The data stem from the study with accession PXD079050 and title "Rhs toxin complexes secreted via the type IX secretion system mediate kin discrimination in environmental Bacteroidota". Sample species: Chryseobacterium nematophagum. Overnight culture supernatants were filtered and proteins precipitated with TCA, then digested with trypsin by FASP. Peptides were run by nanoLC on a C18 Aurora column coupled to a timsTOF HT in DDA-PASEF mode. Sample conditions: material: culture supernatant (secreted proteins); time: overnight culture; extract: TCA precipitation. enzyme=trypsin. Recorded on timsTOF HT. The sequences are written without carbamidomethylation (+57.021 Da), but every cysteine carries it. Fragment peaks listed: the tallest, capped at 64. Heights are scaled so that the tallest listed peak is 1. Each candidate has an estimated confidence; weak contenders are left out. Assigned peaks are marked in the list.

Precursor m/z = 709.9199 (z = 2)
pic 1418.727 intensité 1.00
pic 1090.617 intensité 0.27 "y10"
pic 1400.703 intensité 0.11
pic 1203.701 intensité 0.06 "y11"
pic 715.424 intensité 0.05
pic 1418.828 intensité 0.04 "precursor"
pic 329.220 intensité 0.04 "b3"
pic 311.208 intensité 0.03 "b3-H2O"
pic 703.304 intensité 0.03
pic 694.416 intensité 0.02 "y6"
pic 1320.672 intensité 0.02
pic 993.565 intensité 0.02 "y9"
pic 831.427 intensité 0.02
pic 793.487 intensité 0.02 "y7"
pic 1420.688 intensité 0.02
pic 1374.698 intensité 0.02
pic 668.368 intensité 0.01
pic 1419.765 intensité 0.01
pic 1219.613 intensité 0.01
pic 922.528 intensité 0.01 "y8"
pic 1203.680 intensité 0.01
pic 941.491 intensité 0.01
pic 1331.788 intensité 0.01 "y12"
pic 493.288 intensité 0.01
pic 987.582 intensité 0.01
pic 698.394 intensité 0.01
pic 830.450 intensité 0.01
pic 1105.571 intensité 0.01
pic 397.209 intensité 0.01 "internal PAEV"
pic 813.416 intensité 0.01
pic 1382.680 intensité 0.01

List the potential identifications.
{"SKLPAEVSLAYLK": "high"}

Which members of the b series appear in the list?
b3.

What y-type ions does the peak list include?
y6, y7, y8, y9, y10, y11 and y12.

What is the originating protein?
6-carboxy-5,6,7,8-tetrahydropterin synthase (queD, A0A3M7L8U2), residues 119 to 131.

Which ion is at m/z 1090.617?
Identity of m/z 1090.617: y10 - the last 10 residues (PAEVSLAYLK), charge 1+.